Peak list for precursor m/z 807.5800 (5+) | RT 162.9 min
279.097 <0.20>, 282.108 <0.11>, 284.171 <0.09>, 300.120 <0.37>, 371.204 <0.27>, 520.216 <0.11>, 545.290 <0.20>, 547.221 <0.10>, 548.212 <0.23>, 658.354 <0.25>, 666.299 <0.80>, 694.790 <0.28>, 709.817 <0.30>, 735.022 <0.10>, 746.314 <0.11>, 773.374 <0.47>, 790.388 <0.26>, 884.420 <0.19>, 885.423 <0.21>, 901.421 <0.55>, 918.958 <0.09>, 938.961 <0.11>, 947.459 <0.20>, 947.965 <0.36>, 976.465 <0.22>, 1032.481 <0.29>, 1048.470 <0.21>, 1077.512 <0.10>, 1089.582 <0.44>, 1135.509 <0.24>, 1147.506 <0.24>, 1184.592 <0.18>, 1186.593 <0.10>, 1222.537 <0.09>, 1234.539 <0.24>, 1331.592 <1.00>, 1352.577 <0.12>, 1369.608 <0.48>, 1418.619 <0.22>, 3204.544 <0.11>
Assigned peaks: y2 +HK 284.171; y3 +S 371.204; y6 +SSL 658.354; y7 +D 773.374; y9 +MQ 1032.481; y10 +D 1147.506; y11 +S 1234.539; y12 +P 1331.592; y12^2 666.299; y13 +S 1418.619; y13^2 709.817; y8-NH3 884.420; b5-H2O 547.221; b5-NH3 548.212; b7-NH3 746.314; b18-NH3^2 918.958; b19-NH3^2 947.459; int DY 279.097; int SPD-H2O 282.108; int SPD 300.120; y8-NH3 isotope 885.423; b19-NH3^2 isotope 947.965
Suggested sequence: QSPDHPTVGAGVLHITENGPTEVDYSPSDMQDSSLSHK picked at isotope +1 - medium; or QSPDHPTVGAGVLHITEN(deam)GPTEVDYSPSDMQDSSLSHK - very low
Neutral mass: 4032.864 Da (M+1 peak)

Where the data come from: Source species: Homo sapiens. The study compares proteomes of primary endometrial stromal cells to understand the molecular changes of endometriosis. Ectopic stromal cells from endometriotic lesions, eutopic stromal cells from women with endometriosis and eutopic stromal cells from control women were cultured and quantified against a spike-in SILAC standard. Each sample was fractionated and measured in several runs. Sample details: method: SILAC spike-in standard, Q Exactive LC-MS/MS. Cleaved with trypsin. The spectra were recorded with HCD fragmentation.